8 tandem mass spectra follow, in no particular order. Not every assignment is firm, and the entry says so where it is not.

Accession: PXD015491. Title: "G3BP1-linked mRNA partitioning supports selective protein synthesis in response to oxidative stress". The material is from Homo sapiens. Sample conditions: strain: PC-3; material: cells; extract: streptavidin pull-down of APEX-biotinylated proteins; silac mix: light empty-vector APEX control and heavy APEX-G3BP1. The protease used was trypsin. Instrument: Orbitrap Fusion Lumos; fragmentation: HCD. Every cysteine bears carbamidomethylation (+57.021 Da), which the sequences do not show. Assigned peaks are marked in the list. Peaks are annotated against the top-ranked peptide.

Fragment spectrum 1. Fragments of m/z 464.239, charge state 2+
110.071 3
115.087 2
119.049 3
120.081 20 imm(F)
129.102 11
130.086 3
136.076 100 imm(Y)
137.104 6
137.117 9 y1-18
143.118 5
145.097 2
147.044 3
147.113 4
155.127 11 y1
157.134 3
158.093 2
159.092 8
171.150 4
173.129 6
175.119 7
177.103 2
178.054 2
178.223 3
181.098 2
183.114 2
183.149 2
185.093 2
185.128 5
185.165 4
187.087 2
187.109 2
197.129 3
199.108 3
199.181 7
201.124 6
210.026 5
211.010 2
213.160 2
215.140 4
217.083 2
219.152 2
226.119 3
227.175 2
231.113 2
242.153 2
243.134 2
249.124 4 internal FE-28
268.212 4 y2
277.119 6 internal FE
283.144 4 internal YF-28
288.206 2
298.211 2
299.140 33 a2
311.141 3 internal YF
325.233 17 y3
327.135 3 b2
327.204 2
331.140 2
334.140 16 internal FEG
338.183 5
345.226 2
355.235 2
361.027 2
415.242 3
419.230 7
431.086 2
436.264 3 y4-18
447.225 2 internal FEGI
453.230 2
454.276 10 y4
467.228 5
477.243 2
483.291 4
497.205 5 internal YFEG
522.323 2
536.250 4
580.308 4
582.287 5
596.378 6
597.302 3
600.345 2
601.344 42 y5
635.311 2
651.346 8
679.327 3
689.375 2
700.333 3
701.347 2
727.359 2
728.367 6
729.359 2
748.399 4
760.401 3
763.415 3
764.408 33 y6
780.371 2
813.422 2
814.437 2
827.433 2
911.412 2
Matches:
1. YYFEGIK(+8.01) (0.99)
Observed mass: 926.463 Da

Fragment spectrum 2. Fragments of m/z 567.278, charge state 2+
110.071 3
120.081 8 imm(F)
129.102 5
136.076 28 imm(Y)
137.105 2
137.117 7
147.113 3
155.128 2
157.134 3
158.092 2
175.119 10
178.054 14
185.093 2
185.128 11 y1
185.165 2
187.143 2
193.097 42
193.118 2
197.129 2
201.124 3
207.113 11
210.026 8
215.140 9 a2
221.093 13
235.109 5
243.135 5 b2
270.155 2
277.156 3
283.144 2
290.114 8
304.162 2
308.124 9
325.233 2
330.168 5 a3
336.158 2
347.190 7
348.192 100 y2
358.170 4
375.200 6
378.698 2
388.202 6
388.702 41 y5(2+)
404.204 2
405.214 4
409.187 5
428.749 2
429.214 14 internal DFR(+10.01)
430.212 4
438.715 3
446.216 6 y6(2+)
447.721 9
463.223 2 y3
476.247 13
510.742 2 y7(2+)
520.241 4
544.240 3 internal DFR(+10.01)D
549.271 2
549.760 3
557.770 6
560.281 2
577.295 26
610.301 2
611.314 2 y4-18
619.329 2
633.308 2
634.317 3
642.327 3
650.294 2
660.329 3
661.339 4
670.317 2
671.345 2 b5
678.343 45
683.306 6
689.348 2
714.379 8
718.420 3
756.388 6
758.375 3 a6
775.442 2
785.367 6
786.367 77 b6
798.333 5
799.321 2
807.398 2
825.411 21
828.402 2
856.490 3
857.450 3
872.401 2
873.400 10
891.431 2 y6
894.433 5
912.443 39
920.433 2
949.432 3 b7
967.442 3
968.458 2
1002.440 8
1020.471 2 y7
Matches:
1. LEDFR(+10.01)DYR(+10.01) (0.95)
Observed mass: 1132.541 Da

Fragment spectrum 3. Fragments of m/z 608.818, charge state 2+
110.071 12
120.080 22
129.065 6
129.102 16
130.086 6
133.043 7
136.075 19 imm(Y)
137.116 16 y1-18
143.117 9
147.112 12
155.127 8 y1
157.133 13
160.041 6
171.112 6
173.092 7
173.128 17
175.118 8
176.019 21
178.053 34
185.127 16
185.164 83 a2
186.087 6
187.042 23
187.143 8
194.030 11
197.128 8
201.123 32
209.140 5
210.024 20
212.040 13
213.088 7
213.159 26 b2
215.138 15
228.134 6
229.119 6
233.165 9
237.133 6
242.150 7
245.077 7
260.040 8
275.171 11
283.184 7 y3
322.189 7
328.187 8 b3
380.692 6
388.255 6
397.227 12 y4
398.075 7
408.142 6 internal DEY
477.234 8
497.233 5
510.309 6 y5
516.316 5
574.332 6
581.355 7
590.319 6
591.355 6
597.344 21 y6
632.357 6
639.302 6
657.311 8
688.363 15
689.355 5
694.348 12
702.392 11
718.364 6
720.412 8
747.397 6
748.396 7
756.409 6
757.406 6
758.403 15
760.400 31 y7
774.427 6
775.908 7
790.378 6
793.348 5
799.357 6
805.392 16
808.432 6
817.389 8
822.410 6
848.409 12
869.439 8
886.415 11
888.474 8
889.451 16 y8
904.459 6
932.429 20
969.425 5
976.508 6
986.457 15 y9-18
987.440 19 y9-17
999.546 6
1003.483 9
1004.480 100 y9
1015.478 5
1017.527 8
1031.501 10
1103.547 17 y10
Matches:
1. LVDEYSLNAGK(+8.01) (0.99)
Observed mass: 1215.621 Da

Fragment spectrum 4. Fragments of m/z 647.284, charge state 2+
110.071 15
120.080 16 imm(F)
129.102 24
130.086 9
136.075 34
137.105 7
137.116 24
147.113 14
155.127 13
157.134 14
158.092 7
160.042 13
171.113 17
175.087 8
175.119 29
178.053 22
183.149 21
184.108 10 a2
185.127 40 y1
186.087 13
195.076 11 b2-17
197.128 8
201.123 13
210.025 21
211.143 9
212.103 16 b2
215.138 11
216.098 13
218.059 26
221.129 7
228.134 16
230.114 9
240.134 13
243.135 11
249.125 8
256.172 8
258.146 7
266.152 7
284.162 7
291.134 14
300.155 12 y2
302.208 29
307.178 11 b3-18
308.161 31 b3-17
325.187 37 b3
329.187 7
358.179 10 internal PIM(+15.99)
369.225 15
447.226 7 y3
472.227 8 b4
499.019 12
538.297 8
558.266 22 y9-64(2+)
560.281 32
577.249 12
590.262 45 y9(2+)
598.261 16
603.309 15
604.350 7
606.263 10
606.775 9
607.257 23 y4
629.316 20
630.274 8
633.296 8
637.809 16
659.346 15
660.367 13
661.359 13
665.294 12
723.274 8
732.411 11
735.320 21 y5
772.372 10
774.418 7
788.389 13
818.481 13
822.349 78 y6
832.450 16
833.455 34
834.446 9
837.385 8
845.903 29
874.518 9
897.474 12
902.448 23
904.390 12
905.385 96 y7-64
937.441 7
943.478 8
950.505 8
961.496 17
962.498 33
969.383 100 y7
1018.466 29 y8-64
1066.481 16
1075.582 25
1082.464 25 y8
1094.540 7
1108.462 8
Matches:
1. NPIM(+15.99)SQCFDR(+10.01) (0.99)
Observed mass: 1292.553 Da

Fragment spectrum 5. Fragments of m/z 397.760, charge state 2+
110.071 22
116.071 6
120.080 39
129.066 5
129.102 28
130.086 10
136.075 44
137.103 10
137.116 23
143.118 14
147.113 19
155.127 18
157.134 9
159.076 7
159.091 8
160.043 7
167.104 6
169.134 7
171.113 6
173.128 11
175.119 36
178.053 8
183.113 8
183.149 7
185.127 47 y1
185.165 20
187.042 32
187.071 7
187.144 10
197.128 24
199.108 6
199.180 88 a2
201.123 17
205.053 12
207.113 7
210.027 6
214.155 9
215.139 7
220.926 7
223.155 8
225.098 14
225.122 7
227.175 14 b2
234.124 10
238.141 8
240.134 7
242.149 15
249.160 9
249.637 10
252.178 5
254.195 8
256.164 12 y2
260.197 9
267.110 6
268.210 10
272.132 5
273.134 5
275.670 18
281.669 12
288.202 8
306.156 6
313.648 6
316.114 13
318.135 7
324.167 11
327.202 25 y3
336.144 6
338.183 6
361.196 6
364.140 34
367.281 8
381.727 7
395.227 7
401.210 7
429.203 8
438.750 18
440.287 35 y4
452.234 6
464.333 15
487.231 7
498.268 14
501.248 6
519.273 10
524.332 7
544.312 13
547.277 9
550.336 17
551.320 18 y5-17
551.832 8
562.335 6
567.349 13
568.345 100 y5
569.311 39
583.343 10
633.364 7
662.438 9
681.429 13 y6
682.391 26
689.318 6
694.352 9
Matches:
1. LIQIAAR(+10.01) (0.99)
Observed mass: 793.505 Da

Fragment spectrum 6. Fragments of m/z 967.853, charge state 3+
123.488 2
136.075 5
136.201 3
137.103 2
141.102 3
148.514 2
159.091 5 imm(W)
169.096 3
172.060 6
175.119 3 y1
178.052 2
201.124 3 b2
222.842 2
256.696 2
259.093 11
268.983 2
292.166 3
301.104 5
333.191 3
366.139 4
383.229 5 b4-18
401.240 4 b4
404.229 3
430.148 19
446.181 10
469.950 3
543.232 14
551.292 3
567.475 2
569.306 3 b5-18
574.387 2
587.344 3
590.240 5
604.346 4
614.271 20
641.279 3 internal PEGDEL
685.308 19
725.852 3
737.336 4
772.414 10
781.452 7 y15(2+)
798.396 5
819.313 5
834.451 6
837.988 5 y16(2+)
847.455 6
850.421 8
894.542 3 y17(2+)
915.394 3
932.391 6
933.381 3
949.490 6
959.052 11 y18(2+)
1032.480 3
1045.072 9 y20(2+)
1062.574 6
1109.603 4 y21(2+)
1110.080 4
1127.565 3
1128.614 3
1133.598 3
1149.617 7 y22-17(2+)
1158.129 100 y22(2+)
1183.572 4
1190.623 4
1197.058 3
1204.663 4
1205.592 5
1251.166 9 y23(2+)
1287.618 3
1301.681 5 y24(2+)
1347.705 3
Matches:
1. LSVTWPEGDELLPNE(+14.02)VRPAGTPIGALR (0.20)
2. LSVTWPEGDELLPNEVR(+14.02)PAGTPIGALR (0.10)
Observed mass: 2900.537 Da

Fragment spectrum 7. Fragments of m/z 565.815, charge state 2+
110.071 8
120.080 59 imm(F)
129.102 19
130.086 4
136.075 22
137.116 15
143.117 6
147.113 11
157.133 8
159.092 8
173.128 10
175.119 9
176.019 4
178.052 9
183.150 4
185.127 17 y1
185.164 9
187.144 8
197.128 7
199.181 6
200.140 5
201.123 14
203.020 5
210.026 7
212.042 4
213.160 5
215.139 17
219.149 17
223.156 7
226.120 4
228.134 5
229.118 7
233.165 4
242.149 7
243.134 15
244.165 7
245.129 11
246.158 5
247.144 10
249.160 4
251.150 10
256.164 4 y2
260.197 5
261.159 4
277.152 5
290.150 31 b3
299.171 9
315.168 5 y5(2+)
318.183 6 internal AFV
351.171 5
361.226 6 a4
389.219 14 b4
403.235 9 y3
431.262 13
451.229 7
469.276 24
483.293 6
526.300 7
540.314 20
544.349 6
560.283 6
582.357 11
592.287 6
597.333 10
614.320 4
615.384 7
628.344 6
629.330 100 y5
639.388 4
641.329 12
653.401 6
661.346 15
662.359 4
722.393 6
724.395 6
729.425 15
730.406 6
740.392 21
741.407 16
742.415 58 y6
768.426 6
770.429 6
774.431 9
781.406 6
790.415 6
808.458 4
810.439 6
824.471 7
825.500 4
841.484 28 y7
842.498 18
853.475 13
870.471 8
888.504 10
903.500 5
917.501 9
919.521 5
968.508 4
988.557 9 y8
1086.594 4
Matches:
1. AAFVLPEFAR(+10.01) (0.99)
Observed mass: 1129.615 Da

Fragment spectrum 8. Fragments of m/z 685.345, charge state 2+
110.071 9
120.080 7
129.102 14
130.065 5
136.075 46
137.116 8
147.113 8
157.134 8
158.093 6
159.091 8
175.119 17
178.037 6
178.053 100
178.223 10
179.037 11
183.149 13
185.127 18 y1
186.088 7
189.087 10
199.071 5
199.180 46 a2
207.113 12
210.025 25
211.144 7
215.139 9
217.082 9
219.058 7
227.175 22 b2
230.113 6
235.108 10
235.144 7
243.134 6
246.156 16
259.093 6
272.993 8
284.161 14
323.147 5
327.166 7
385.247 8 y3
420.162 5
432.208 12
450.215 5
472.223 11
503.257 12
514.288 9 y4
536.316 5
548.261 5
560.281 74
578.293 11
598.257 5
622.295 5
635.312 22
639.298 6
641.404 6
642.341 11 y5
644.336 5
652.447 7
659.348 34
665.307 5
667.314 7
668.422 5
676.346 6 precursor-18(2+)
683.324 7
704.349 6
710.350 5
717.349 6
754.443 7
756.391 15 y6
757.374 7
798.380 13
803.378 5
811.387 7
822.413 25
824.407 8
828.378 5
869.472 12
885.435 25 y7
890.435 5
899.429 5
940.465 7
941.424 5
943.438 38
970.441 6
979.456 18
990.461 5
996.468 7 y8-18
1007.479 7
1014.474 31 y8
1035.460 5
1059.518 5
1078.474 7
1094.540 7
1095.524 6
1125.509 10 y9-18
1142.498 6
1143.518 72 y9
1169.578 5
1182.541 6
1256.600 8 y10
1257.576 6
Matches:
1. LLEEENQESLR(+10.01) (0.99)
Observed mass: 1368.675 Da